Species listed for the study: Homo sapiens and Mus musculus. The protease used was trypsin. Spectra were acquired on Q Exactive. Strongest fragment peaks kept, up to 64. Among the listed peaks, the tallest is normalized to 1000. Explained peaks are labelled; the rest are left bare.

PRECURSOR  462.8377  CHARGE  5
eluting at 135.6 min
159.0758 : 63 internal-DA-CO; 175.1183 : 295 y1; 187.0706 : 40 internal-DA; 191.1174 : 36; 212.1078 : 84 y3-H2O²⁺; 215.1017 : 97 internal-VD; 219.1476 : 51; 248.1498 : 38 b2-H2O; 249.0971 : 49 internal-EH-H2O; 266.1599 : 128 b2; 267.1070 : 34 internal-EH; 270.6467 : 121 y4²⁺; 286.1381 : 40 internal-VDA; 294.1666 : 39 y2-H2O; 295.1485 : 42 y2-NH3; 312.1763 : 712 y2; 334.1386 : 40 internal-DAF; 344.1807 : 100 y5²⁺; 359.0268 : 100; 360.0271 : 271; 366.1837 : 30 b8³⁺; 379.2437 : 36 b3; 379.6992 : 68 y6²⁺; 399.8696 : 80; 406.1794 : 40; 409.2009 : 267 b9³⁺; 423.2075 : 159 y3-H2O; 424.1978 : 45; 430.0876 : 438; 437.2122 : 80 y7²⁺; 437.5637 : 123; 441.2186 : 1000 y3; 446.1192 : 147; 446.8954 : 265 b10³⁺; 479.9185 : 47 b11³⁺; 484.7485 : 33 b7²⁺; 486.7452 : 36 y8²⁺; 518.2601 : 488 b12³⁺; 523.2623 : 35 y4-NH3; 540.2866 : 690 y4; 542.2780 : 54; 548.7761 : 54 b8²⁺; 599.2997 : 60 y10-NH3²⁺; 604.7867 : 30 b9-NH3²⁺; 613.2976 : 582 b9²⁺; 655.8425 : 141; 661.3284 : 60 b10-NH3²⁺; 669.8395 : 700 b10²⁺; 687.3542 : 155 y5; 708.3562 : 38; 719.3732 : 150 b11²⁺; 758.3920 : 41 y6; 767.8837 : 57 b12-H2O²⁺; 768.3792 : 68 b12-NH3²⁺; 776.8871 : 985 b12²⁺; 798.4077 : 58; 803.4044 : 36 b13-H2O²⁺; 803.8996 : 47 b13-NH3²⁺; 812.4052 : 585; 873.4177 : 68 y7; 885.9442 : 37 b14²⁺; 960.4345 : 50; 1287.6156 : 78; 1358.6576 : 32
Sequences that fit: {"HKLC(+57.02)C(+57.02)LRQELVDAFVEHR": 0.99}
PTMs: carbamidomethylation on C4 and carbamidomethylation on C5
Calculated mass: 2309.1521 Da
Mass error: -0.0 ppm
Cleavages seen: 13 of 17
Precursor neutral mass: 2309.152 Da
Order not fixed by the main ion series: H1-K2, C4-R7